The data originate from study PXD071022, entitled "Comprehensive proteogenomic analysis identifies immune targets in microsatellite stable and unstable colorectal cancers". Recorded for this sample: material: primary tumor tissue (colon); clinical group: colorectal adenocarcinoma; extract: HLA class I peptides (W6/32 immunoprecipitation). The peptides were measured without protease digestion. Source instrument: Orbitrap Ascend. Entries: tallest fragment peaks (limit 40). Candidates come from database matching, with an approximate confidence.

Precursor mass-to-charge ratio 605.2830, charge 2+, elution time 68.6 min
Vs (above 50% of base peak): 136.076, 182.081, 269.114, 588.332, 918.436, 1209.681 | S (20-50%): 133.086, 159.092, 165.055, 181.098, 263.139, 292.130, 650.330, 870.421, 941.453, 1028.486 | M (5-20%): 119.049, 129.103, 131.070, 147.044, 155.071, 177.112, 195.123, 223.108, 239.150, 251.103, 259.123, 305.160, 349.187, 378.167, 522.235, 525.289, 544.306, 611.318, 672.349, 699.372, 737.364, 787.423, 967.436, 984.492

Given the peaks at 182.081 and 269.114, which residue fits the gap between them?
For a gap of 87.033, the match is serine (S), with residue mass 87.032.

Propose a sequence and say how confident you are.
YQKTYWASY, 99%

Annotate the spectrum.
- y1, 182.081
- y2, 269.114
- y7, 918.436
- b2, 292.130
- b6, 870.421
- b7, 941.453
- b8, 1028.486
- y2-H2O, 251.103
- TYWA internal, 522.235
- immonium Y, 136.076
- immonium W, 159.092

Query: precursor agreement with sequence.
m/z (calc) = 605.2824; error = +1.0 ppm.

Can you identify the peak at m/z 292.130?
The peak at m/z 292.130 is b2: the first 2 residues (YQ), charge 1+.

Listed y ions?
y1, y2 and y7.